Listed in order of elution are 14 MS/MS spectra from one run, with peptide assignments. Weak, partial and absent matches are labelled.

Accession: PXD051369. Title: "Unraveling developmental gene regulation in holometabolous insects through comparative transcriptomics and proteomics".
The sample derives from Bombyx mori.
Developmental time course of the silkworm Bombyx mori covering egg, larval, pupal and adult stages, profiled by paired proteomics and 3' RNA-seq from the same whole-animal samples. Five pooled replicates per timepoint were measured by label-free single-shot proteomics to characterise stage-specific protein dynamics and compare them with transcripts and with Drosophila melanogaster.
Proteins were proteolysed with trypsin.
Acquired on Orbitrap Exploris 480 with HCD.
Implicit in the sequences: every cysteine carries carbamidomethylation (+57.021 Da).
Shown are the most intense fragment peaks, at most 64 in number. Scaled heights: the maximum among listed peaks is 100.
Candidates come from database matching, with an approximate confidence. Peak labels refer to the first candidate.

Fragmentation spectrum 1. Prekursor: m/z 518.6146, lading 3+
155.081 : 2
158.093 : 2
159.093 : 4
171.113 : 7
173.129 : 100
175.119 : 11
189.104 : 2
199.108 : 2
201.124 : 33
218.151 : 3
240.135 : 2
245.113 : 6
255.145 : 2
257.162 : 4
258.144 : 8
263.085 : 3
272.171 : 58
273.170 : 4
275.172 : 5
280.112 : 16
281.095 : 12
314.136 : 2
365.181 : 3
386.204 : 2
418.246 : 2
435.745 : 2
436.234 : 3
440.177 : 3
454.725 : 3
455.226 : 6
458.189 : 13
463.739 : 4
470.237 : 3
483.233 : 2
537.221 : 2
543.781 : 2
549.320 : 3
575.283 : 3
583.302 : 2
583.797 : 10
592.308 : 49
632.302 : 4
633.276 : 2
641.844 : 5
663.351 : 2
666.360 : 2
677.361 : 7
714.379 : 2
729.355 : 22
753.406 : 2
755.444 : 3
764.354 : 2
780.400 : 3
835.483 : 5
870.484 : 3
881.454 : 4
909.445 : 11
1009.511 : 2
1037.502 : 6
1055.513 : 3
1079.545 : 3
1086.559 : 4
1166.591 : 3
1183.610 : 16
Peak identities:
171.113 int(AV)
173.129 a(2)
199.108 int(PT)
201.124 b(2)
257.162 y(2)-18
258.144 y(2)-17
275.172 y(2)
314.136 int(PTD)
386.204 y(3)-18
435.745 y(7)^2+
470.237 int(PTDR)
543.781 y(9)^2+
583.302 y(10)-18^2+
583.797 y(10)-17^2+
592.308 y(10)^2+
641.844 y(11)^2+
666.360 int(PTDRPV)
677.361 y(12)^2+
714.379 y(6)
870.484 y(7)
1086.559 y(9)
1166.591 y(10)-17
1183.610 y(10)
Putative peptide: SIAVPTDRPVNEQK (99%)
Molecular formula: C66H112N20O23
Protein match: Beta-ureidopropionase (100329149, D2Y5R5)
Location: 80-93
Species: Bombyx mori

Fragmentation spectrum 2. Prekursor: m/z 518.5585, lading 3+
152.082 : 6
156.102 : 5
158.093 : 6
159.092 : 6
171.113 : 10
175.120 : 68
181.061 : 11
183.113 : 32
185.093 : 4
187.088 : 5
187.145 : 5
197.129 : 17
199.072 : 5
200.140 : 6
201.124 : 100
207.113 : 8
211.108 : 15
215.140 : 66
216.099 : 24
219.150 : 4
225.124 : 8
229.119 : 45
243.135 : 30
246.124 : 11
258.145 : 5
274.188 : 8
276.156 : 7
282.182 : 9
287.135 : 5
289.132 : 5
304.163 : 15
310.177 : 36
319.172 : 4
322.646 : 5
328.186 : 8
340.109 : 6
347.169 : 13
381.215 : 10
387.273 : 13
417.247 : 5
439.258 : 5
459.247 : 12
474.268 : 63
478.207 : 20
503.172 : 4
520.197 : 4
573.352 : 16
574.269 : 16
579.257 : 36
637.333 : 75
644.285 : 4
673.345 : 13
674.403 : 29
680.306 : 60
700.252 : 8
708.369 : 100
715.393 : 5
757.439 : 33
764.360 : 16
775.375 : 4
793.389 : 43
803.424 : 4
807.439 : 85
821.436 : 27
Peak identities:
152.082 a(1)
158.093 y(1)-17
175.120 y(1)
340.109 b(2)
459.247 y(3)
503.172 b(3)
574.269 y(4)
673.345 y(5)
700.252 b(5)-18
Putative peptide: (+42.01)-HCYQSYVDFHR (35%); anything else (65%)

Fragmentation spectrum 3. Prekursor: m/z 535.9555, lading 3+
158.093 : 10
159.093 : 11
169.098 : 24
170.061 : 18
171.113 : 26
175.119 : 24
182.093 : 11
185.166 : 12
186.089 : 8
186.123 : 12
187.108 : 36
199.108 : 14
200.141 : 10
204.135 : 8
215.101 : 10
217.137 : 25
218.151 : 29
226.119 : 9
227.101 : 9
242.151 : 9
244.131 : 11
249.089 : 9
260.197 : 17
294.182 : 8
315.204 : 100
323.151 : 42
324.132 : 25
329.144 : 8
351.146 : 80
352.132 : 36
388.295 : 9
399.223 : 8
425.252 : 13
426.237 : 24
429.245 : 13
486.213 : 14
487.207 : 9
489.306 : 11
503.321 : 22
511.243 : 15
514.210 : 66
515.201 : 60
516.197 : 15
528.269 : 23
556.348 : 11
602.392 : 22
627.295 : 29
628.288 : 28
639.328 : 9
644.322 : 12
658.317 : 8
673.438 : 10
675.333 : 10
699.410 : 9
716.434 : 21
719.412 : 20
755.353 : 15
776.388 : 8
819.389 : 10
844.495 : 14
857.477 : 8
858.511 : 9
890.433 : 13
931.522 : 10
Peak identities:
171.113 b(1)
260.197 y(2)
388.295 y(3)
399.223 b(3)
503.321 y(4)
511.243 b(4)-17
528.269 b(4)
602.392 y(5)
658.317 b(5)-17
675.333 b(5)
699.410 y(6)-17
716.434 y(6)
819.389 b(7)
844.495 y(8)
890.433 b(8)
931.522 y(9)
Putative peptide: (+42.01)-KLDEFSGANVDKLK (90%)
Molecular formula: C71H116N18O24
Protein match: Thioredoxin (778509, A0FDR1)
Location: 86-99
Species: Bombyx mori

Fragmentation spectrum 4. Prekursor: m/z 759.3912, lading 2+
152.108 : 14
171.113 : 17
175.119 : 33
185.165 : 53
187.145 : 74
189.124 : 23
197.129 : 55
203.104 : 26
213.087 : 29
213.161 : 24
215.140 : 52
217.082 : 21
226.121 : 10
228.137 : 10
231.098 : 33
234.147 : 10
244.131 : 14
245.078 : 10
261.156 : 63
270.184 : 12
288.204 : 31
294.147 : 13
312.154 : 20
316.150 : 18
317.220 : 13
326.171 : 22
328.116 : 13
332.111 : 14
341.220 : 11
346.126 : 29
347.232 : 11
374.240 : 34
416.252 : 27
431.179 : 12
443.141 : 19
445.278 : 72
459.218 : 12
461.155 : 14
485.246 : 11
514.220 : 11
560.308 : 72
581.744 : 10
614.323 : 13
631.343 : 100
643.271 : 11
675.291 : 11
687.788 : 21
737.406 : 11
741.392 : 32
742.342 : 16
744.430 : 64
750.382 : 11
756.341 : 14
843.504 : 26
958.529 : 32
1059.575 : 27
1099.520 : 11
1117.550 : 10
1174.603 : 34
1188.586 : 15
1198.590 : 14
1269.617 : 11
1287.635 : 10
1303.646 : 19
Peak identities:
185.165 int(VI-28)
187.145 a(2)
197.129 b(2)-18
203.104 int(TE-28)
213.087 int(TE-18)
213.161 int(VI)
215.140 b(2)
217.082 int(DT)
228.137 int(LN)
231.098 int(TE)
244.131 y(2)-17
245.078 int(ED)
261.156 y(2)
316.150 int(TDV)
326.171 b(3)-18
328.116 int(TED-18)
332.111 int(DTD)
346.126 int(TED)
374.240 y(3)
431.179 int(DTDV)
445.278 y(4)
459.218 b(4)
461.155 int(EDTD)
560.308 y(5)
614.323 y(6)-17
631.343 y(6)
675.291 b(6)
744.430 y(7)
750.382 p-18^2+
756.341 b(7)-18
843.504 y(8)
958.529 y(9)
1059.575 y(10)
1174.603 y(11)
1303.646 y(12)
Putative peptide: LTEDTDVIAN(+0.98)ALNK (99%)
Molecular formula: C64H108N16O26
Protein match: La protein homolog (A0A8R1WIK7)
Location: 77-90
Species: Bombyx mori

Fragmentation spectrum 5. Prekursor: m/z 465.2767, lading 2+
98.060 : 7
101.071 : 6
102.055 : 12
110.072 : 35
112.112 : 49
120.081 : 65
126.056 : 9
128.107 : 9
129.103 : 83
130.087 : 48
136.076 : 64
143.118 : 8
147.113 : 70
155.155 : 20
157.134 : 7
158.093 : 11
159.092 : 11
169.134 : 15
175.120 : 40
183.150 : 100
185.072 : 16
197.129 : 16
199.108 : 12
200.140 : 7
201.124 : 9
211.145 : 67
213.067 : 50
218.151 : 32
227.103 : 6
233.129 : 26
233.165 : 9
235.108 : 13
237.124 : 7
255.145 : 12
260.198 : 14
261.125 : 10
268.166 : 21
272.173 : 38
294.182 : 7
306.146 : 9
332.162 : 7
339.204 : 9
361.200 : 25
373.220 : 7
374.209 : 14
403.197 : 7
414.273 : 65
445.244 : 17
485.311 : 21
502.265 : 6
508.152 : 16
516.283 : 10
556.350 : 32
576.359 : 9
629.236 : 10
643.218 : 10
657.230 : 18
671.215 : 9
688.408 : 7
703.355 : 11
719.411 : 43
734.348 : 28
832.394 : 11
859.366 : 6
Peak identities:
112.112 a(1)
129.103 y(1)-18
130.087 y(1)-17
136.076 immonium Y
147.113 y(1)
169.134 int(PV-28)
183.150 a(2)
197.129 int(PV)
200.140 y(2)-18
201.124 y(2)-17
211.145 b(2)
218.151 y(2)
235.108 int(AY)
268.166 int(APV)
306.146 int(AYA)
339.204 int(AAPV)
374.209 b(3)
403.197 int(YAAP)
414.273 y(4)
445.244 b(4)
485.311 y(5)
516.283 b(5)
556.350 y(6)
719.411 y(7)
Putative peptide: (+26.02)-IAYAAPVAK (90%)

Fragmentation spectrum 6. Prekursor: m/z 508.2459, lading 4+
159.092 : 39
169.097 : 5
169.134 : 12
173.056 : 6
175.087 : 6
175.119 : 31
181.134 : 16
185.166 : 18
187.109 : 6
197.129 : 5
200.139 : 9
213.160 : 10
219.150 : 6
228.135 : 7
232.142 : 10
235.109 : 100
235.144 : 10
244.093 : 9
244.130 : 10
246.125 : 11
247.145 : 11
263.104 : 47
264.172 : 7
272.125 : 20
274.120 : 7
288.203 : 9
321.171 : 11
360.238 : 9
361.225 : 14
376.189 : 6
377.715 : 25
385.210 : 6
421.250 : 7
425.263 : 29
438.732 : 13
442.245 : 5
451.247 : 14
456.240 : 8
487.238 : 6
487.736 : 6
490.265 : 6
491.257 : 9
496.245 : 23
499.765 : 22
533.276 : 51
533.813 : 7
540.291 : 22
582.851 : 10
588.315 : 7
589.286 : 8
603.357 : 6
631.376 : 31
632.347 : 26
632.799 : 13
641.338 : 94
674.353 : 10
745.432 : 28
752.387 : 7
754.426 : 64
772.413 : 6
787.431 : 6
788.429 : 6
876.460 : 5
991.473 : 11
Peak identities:
159.092 y(4)^3+
185.166 a(2)
213.160 b(2)
360.238 y(3)
438.732 y(8)^2+
456.240 b(4)
487.238 y(9)-18^2+
487.736 y(9)-17^2+
496.245 y(9)^2+
589.286 y(10)^2+
603.357 y(5)
632.799 y(11)^2+
876.460 y(8)
991.473 y(9)
Putative peptide: LVQDYFSWN(+0.98)GTDKDGRK (99%)
Molecular formula: C90H132N24O30

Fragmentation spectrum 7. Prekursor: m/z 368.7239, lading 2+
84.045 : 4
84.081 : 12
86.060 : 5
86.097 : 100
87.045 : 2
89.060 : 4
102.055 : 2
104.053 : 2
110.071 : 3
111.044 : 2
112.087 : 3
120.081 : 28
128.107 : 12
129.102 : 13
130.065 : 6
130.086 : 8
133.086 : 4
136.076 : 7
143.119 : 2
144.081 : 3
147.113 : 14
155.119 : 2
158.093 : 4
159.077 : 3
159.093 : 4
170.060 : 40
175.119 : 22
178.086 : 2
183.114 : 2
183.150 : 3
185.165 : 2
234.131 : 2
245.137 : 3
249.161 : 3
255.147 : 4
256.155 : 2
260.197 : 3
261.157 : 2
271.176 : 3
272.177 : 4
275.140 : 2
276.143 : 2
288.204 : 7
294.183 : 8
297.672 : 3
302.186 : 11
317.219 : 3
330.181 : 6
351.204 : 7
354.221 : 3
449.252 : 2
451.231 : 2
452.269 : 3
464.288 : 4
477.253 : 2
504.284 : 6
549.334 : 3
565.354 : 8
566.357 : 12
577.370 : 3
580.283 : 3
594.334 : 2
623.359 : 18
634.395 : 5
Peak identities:
84.081 immonium K-17
86.097 immonium L/I
120.081 immonium F
129.102 y(1)-18
130.086 y(1)-17
147.113 y(1)
159.077 b(2)
260.197 y(2)
317.219 y(3)
464.288 y(4)
577.370 y(5)
634.395 y(6)
Putative peptide: TGLFGLK selected as M+1 (95%)
Molecular formula: C35H58N8O9

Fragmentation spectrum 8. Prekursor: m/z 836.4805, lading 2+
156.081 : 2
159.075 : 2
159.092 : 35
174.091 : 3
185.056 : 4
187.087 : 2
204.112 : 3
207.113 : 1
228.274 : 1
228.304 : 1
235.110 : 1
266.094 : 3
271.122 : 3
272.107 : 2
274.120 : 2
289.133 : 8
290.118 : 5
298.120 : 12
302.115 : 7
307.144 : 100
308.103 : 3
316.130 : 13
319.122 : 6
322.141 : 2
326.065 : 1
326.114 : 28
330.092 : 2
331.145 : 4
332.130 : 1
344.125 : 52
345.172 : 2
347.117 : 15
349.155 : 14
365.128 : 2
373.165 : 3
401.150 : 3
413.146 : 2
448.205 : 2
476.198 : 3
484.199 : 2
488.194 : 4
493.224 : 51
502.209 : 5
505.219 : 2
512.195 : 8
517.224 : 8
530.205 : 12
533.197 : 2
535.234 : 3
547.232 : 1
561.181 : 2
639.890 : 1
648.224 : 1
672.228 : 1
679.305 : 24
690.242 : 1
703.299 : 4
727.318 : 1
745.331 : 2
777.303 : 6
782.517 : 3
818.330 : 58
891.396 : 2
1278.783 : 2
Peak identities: no ion series assigned
Putative peptide: unidentified

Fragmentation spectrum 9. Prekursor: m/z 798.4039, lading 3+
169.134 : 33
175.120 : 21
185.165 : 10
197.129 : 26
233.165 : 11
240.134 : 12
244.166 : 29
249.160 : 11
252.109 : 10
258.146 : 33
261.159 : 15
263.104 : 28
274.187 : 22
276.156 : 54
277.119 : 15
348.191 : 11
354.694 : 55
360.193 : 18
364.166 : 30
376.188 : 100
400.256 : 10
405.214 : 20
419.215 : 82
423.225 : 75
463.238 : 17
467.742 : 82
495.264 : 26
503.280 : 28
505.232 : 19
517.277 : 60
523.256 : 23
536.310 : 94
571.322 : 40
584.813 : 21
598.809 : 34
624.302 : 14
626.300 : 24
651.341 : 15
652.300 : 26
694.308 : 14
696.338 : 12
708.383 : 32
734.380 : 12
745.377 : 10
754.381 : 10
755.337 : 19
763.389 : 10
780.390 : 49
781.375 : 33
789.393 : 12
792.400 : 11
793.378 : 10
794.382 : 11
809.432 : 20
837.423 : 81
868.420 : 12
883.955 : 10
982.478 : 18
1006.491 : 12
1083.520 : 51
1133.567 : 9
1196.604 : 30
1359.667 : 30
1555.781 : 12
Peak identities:
169.134 int(PV-28)
197.129 int(PV)
354.694 b(6)^2+
360.193 int(PVY)
364.166 y(3)
419.215 b(7)^2+
463.238 y(4)
467.742 b(8)^2+
517.277 b(9)^2+
571.322 b(5)
598.809 b(10)^2+
626.300 y(5)
708.383 b(6)
754.381 b(13)-17^2+
755.337 y(6)
792.400 p-17^3+
809.432 a(7)
837.423 b(7)
868.420 y(7)
883.955 b(15)^2+
982.478 y(8)
1083.520 y(9)
1196.604 b(10)
1359.667 y(11)
1555.781 y(13)
Putative peptide: RLETAHEPVYITNLEYVGCK selected as M+1 (99%)
Molecular formula: C106H166N28O33S

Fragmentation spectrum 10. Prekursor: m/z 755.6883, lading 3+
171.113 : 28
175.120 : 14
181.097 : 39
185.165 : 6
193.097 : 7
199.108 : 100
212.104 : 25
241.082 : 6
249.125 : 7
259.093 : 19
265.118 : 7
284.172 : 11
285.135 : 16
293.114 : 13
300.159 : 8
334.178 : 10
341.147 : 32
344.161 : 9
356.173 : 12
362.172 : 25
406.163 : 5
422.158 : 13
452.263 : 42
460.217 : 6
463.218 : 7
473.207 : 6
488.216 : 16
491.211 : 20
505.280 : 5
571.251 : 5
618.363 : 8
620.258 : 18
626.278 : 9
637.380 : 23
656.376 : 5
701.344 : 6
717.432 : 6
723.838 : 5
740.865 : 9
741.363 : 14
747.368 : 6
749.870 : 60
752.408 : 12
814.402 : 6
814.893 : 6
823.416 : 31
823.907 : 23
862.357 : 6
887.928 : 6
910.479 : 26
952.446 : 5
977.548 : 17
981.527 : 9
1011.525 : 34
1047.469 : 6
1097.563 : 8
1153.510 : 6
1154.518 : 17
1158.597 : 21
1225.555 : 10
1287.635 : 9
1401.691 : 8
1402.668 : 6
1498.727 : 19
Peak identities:
171.113 a(2)
181.097 b(2)-18
199.108 b(2)
212.104 int(PN)
241.082 int(EE-18)
249.125 int(FT)
259.093 int(EE)
265.118 int(YE-28)
284.172 y(2)
293.114 int(YE)
334.178 a(3)
341.147 int(PNE)
344.161 b(3)-18
362.172 b(3)
406.163 int(EEF)
422.158 int(YEE)
452.263 y(4)
463.218 a(4)
473.207 b(4)-18
488.216 int(EFPN)
491.211 b(4)
620.258 b(5)
637.380 y(6)
701.344 y(13)^2+
740.865 y(14)-18^2+
741.363 y(14)-17^2+
749.870 y(14)^2+
752.408 y(7)
814.402 y(15)-18^2+
814.893 y(15)-17^2+
887.928 y(16)^2+
910.479 y(9)
952.446 y(17)^2+
1011.525 y(10)
1158.597 y(11)
1287.635 y(12)
1401.691 y(13)
1498.727 y(14)
Putative peptide: (+42.01)-VGYEEFPNEFTSADGKPAHK (85%); anything else (15%)
Molecular formula: C102H145N25O34
Protein match: Beta-ureidopropionase (100329149, D2Y5R5)
Location: 291-310
Species: Bombyx mori

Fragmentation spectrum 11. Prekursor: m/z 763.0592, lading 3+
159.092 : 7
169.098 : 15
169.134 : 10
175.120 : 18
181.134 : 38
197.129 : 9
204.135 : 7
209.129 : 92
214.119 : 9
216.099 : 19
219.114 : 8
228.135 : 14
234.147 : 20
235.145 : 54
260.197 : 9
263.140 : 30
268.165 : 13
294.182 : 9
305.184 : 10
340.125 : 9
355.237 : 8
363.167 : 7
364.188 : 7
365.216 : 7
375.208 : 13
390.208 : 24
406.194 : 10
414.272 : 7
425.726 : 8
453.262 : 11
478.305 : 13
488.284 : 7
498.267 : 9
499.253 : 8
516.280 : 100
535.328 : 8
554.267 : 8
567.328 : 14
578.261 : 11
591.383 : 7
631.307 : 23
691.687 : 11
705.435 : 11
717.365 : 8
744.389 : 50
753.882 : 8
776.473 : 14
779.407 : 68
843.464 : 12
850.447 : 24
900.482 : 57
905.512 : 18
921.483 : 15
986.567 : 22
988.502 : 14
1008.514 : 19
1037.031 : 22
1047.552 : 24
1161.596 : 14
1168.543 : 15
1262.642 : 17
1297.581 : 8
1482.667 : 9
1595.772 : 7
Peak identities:
175.120 y(1)
214.119 b(3)
268.165 int(PVA)
294.182 int(PPV)
390.208 y(6)^2+
425.726 y(7)^2+
478.305 int(PPVAI)
567.328 y(4)
691.687 y(19)^3+
779.407 y(6)
850.447 y(7)
921.483 y(8)
988.502 y(18)^2+
1008.514 y(9)
1037.031 y(19)^2+
1168.543 y(10)
1297.581 y(11)
1482.667 y(13)
Putative peptide: AAAPPVAILNAECSAAPDYTKR selected as M+1 (99%)
Molecular formula: C99H160N28O32S

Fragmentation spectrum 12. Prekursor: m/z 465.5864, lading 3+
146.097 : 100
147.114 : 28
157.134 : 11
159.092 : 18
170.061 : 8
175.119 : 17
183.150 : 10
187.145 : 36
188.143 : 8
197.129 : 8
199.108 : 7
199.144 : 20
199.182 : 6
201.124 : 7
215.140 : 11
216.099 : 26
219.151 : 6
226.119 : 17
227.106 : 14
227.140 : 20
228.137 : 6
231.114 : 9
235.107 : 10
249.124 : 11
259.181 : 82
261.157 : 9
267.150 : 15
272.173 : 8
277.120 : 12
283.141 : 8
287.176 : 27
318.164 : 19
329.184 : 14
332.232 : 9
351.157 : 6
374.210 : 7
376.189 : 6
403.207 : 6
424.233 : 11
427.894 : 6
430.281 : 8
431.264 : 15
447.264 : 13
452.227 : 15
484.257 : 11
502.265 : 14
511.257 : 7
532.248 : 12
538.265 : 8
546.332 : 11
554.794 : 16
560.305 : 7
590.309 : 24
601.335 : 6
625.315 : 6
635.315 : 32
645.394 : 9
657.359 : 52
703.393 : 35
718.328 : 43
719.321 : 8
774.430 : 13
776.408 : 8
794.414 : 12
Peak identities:
147.114 y(1)
259.181 a(2)
261.157 y(2)
287.176 b(2)
329.184 y(6)^2+
374.210 b(3)
431.264 y(4)
452.227 int(SQVH)
484.257 b(4)-18
502.265 b(4)
511.257 int(PELGN)
554.794 y(10)^2+
560.305 y(5)
601.335 b(5)
657.359 y(6)
776.408 y(7)-18
794.414 y(7)
Putative peptide: (+26.02)-IFSQVHPELGNK (90%)

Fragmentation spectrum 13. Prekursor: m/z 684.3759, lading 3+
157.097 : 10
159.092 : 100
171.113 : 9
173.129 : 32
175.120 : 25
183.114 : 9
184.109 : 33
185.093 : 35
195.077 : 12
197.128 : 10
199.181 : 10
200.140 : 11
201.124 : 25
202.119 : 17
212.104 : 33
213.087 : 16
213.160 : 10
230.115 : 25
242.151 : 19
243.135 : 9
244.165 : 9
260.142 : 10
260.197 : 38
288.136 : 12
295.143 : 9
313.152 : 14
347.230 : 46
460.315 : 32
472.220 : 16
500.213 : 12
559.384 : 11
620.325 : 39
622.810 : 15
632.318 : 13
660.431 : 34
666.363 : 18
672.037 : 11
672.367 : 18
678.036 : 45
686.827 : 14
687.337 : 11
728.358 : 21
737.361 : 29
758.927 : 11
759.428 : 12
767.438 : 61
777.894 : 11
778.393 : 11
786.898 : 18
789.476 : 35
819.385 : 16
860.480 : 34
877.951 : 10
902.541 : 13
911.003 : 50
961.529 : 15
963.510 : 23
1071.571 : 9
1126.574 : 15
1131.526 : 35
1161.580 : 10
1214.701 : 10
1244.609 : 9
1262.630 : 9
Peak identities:
159.092 immonium W
173.129 int(TV-28)
183.114 int(TV-18)
201.124 int(TV)
202.119 a(2)
212.104 b(2)-18
213.087 b(2)-17
213.160 int(VL)
230.115 b(2)
243.135 int(IE)
260.142 int(TW-28)
260.197 y(2)
288.136 int(TW)
313.152 b(3)-18
347.230 y(3)
460.315 y(4)
500.213 b(4)-17
559.384 y(5)
622.810 b(10)-17^2+
660.431 y(6)
678.036 p-18^3+
687.337 b(11)-17^2+
737.361 b(12)-18^2+
758.927 y(13)-17^2+
759.428 y(13)-17^2+ 13C
767.438 y(13)^2+
786.898 b(13)-18^2+
789.476 y(7)
819.385 b(6)-17
860.480 y(14)^2+
911.003 y(15)^2+
961.529 y(16)^2+
1131.526 b(9)-17
1214.701 y(11)
1244.609 b(10)-17
Putative peptide: QTTWYRPTNIETVLSLK selected as M+1 (99%)
Molecular formula: C93H148N24O28

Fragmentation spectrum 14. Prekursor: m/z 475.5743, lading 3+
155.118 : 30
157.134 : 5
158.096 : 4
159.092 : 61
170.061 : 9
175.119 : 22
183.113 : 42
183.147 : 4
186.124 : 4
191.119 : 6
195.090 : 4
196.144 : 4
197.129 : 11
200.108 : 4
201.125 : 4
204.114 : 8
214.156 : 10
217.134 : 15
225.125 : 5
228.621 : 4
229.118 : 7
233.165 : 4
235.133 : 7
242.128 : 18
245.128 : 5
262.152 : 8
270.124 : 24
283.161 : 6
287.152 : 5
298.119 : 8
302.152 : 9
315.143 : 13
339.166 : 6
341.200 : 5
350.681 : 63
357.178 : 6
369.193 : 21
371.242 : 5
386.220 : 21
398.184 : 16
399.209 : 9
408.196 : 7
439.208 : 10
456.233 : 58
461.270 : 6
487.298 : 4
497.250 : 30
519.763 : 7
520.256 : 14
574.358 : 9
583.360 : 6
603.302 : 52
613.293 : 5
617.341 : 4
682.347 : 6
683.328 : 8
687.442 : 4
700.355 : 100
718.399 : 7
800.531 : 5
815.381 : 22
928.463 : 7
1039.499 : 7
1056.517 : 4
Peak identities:
155.118 a(2)
159.092 immonium W
175.119 y(1)
183.113 b(2)
200.108 y(3)^2+
201.125 int(ID-28)
228.621 y(4)^2+
229.118 int(ID)
245.128 y(2)-17
262.152 y(2)
287.152 int(WQ-28)
302.152 y(5)^2+
315.143 int(WQ)
341.200 a(3)
350.681 y(6)^2+
357.178 int(QID)
369.193 b(3)
399.209 y(3)
408.196 y(7)^2+
439.208 y(4)-17
456.233 y(4)
497.250 b(4)
519.763 y(9)-18^2+
520.256 y(9)-17^2+
603.302 y(5)
613.293 y(10)-17^2+
682.347 y(6)-18
683.328 y(6)-17
700.355 y(6)
815.381 y(7)
928.463 y(8)
1039.499 y(9)-17
1056.517 y(9)
Putative peptide: (+26.02)-VGWQIDPFGHSR (90%)